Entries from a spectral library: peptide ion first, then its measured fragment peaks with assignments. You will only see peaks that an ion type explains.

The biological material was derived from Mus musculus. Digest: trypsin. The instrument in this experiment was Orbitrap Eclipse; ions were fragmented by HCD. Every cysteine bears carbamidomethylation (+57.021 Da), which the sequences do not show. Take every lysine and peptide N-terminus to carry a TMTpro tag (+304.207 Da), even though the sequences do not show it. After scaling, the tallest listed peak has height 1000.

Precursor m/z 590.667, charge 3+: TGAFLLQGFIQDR
120.08 (Intensität 213) <immonium F>
158.09 (Intensität 28) <y(1)-NH3>
175.12 (Intensität 178) <y(1)>
186.09 (Intensität 22) <internal-QG>
205.10 (Intensität 14) <internal-GF>
242.15 (Intensität 68) <internal-LQ>
273.12 (Intensität 19) <y(2)-NH3>
290.15 (Intensität 41) <y(2)>
299.17 (Intensität 17) <internal-LQG>
305.21 (Intensität 23) <whole tag>
318.18 (Intensität 19) <internal-GFI>
333.16 (Intensität 36) <internal-QGF>
401.18 (Intensität 55) <y(3)-NH3>
406.26 (Intensität 49) <b(1)>
418.20 (Intensität 108) <y(3)>
423.22 (Intensität 72) <y(7)-H2O²⁺>
446.24 (Intensität 16) <internal-LQGF>
463.28 (Intensität 63) <b(2)>
506.33 (Intensität 71) <a(3)>
514.26 (Intensität 16) <y(4)-NH3>
531.29 (Intensität 115) <y(4)>
534.32 (Intensität 479) <b(3)>
653.39 (Intensität 151) <a(4)>
678.36 (Intensität 115) <y(5)>
681.39 (Intensität 1000) <b(4)>
718.35 (Intensität 18) <y(6)-NH3>
735.38 (Intensität 565) <y(6)>
766.48 (Intensität 73) <a(5)>
794.47 (Intensität 510) <b(5)>
845.43 (Intensität 51) <y(7)-H2O>
846.41 (Intensität 172) <y(7)-NH3>
863.44 (Intensität 343) <y(7)>
907.56 (Intensität 70) <b(6)>
976.52 (Intensität 161) <y(8)>
1089.60 (Intensität 15) <y(9)>
Match probability: 99%

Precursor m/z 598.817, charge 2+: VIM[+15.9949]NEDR
112.09 (Intensität 19) <immonium R-NH3>
158.09 (Intensität 34) <y(1)-NH3>
175.12 (Intensität 282) <y(1)>
273.12 (Intensität 32) <y(2)-NH3>
290.15 (Intensität 141) <y(2)>
305.21 (Intensität 50) <whole tag>
376.29 (Intensität 106) <a(1)>
404.28 (Intensität 147) <b(1)>
489.37 (Intensität 123) <a(2)>
516.20 (Intensität 24) <y(4)-NH3>
517.37 (Intensität 96) <b(2)>
533.23 (Intensität 30) <y(4)>
566.82 (Intensität 1000) <precursor-CH4SO²⁺>
589.81 (Intensität 15) <precursor-H2O²⁺>
616.27 (Intensität 31) <y(5)-CH4SO>
664.40 (Intensität 16) <b(3)>
714.45 (Intensität 31) <b(4)-CH4SO>
729.35 (Intensität 48) <y(6)-CH4SO>
843.49 (Intensität 49) <b(5)-CH4SO>
907.48 (Intensität 16) <b(5)>
958.51 (Intensität 50) <b(6)-CH4SO>
1022.51 (Intensität 19) <b(6)>
Match probability: 99%

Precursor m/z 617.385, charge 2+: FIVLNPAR
158.09 (Intensität 85) <y(1)-NH3>
175.12 (Intensität 895) <y(1)>
229.13 (Intensität 91) <y(4)²⁺>
305.21 (Intensität 212) <whole tag>
325.20 (Intensität 86) <y(3)-H2O>
326.18 (Intensität 834) <y(3)-NH3>
343.21 (Intensität 481) <y(3)>
424.29 (Intensität 211) <a(1)>
440.23 (Intensität 383) <y(4)-NH3>
452.28 (Intensität 663) <b(1)>
457.25 (Intensität 176) <y(4)>
537.37 (Intensität 91) <a(2)>
565.37 (Intensität 739) <b(2)>
570.34 (Intensität 196) <y(5)>
608.38 (Intensität 68) <precursor-H2O²⁺>
636.44 (Intensität 67) <a(3)>
664.44 (Intensität 1000) <b(3)>
669.40 (Intensität 270) <y(6)>
777.52 (Intensität 575) <b(4)>
782.49 (Intensität 454) <y(7)>
863.57 (Intensität 97) <a(5)>
891.56 (Intensität 696) <b(5)>
Match probability: 99%

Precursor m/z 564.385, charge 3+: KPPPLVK
167.12 (Intensität 68) <internal-PP-CO>
183.15 (Intensität 66) <internal-PL-CO>
195.11 (Intensität 112) <internal-PP>
211.14 (Intensität 105) <internal-PL>
305.21 (Intensität 632) <whole tag>
369.26 (Intensität 769) <b(1)²⁺>
380.77 (Intensität 127) <y(4)²⁺>
405.25 (Intensität 123) <internal-PPPL>
407.27 (Intensität 69) <internal-PPLV>
417.79 (Intensität 260) <b(2)²⁺>
429.29 (Intensität 540) <y(5)²⁺>
451.32 (Intensität 918) <y(1)>
477.82 (Intensität 247) <y(6)²⁺>
504.32 (Intensität 167) <internal-PPPLV>
550.39 (Intensität 399) <y(2)>
571.38 (Intensität 83) <b(5)²⁺>
571.88 (Intensität 93) <b(5)²⁺ isotope>
663.47 (Intensität 173) <y(3)>
709.52 (Intensität 194) <a(1)>
737.52 (Intensität 696) <b(1)>
760.52 (Intensität 633) <y(4)>
857.58 (Intensität 589) <y(5)>
954.63 (Intensität 1000) <y(6)>
Match probability: 99%

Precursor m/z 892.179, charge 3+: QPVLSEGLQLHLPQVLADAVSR
110.07 (Intensität 238) <immonium H>
175.12 (Intensität 76) <y(1)>
223.15 (Intensität 59) <internal-LH-CO>
251.15 (Intensität 41) <internal-LH>
305.21 (Intensität 153) <whole tag>
325.19 (Intensität 42) <internal-PQV>
405.28 (Intensität 65) <a(1)>
432.26 (Intensität 220) <y(4)>
433.27 (Intensität 301) <b(1)>
601.40 (Intensität 39) <a(3)>
629.39 (Intensität 169) <b(3)>
731.41 (Intensität 78) <y(7)>
742.48 (Intensität 141) <b(4)>
753.93 (Intensität 156) <b(11)²⁺>
829.51 (Intensität 39) <b(5)>
830.47 (Intensität 33) <y(8)>
958.55 (Intensität 119) <b(6)>
967.04 (Intensität 56) <y(18)²⁺>
1015.57 (Intensität 174) <b(7)>
1055.58 (Intensität 1000) <y(10)>
1121.63 (Intensität 44) <y(21)²⁺>
1128.66 (Intensität 110) <b(8)>
1168.67 (Intensität 228) <y(11)>
1256.72 (Intensität 125) <b(9)>
1305.73 (Intensität 189) <y(12)>
1341.80 (Intensität 38) <a(10)>
1369.80 (Intensität 135) <b(10)>
1418.81 (Intensität 60) <y(13)>
Match probability: 99%

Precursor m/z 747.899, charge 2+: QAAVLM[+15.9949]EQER
158.09 (Intensität 17) <y(1)-NH3>
175.12 (Intensität 103) <y(1)>
287.14 (Intensität 15) <y(2)-NH3>
304.16 (Intensität 15) <y(2)>
305.21 (Intensität 31) <whole tag>
405.28 (Intensität 38) <a(1)>
432.22 (Intensität 76) <y(3)>
433.27 (Intensität 119) <b(1)>
504.31 (Intensität 63) <b(2)>
543.25 (Intensität 17) <y(4)-H2O>
547.35 (Intensität 14) <a(3)>
561.26 (Intensität 36) <y(4)>
575.35 (Intensität 122) <b(3)>
644.30 (Intensität 29) <y(5)-CH4SO>
646.42 (Intensität 77) <a(4)>
674.42 (Intensität 149) <b(4)>
715.90 (Intensität 1000) <precursor-CH4SO²⁺>
757.38 (Intensität 30) <y(6)-CH4SO>
759.50 (Intensität 21) <a(5)>
787.50 (Intensität 76) <b(5)>
856.45 (Intensität 29) <y(7)-CH4SO>
870.54 (Intensität 30) <b(6)-CH4SO>
927.49 (Intensität 54) <y(8)-CH4SO>
998.53 (Intensität 116) <y(9)-CH4SO>
999.58 (Intensität 22) <b(7)-CH4SO>
1062.52 (Intensität 19) <y(9)>
Match probability: 99%